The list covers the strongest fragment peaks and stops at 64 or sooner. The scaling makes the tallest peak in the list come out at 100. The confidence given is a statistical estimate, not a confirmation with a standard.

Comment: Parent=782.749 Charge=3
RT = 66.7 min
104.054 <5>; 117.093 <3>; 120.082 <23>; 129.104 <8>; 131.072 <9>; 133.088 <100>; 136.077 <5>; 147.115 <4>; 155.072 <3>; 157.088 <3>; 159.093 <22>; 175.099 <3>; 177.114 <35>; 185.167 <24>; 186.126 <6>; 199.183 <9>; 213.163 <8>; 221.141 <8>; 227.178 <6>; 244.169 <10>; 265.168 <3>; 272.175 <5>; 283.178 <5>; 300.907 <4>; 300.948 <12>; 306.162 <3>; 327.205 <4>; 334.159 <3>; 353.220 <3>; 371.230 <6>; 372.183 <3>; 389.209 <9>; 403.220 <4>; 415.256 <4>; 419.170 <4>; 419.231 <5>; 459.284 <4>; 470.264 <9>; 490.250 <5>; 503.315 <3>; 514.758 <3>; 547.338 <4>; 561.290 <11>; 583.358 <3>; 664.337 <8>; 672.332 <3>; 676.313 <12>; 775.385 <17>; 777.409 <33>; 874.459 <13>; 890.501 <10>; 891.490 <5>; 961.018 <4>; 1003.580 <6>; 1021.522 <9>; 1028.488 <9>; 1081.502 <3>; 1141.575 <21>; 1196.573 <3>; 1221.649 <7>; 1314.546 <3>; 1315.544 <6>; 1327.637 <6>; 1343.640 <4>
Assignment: GKVPAYMGSSFAFIIPMASLMK
Match confidence: high
Modifications: none
Molecular formula: C109H172N24O27S3
Theoretical neutral mass: 2345.1986 Da
Explained intensity: 20%
Order not shown by the fragments: G1-K2, V3-A12, P16-M21
Fragment matches:
ion	m/z
M immonium	104.054
F immonium	120.082
y1-H2O	129.104
Y immonium	136.077
y1	147.115
b2	186.126
y7^2+	389.209
b13^2+	672.332
y7	777.409
y8	890.501
y9	1003.580
b12	1196.573
b13	1343.640

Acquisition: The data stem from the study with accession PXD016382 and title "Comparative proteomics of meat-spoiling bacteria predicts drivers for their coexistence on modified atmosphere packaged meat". Conditions of this sample: material: bacterial cells; medium: meat simulation medium; time: exponential growth phase. Cleavage enzyme: trypsin. Spectra were recorded on Q Exactive HF-X using HCD fragmentation.